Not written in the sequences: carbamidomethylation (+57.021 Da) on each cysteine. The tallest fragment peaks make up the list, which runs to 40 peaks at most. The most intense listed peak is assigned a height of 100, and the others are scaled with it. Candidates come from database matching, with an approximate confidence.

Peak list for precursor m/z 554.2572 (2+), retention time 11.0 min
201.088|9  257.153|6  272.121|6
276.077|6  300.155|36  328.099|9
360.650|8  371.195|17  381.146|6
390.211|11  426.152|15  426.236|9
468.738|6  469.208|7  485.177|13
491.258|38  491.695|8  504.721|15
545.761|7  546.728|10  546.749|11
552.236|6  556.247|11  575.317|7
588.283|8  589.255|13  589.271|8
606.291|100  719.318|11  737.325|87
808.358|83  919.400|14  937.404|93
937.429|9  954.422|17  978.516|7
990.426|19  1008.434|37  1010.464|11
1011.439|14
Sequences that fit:
  VAEAMDTSQR (confidence 99%)
Modifications: none
Formula: C43H74N14O18S
Calculated mass: 1106.5026 Da
Precursor error: -2.5 ppm
Bonds covered: 7 of 9
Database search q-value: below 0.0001
Protein: Dihydrodipicolinate synthase family protein (BruAb1_2025, Q57AK8)
Protein positions: 79-88
Protein's organism: Brucella abortus
Fragment annotation: 201.09 [AE internal]; 300.16 [b3]; 360.65 [y6-NH3++]; 371.20 [b4]; 390.21 [y3]; 469.21 [y8++]; 491.26 [y4]; 504.72 [y9++]; 588.28 [y5-H2O]; 589.26 [y5-NH3]; 606.29 [y5]; 719.32 [y6-H2O]; 737.33 [y6]; 808.36 [y7]; 919.40 [y8-H2O]; 937.40 [y8]; 990.43 [y9-H2O]; 1008.43 [y9]

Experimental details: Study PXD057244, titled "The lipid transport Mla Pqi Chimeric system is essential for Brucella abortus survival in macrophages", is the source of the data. The sample was prepared from Brucella abortus. Experimental condition: material: cell lysate; extract: Strep-tag affinity pull-down of MpcA (MagStrep XT beads). Protease for the digest: trypsin. Measurements were performed with timsTOF Pro as the instrument.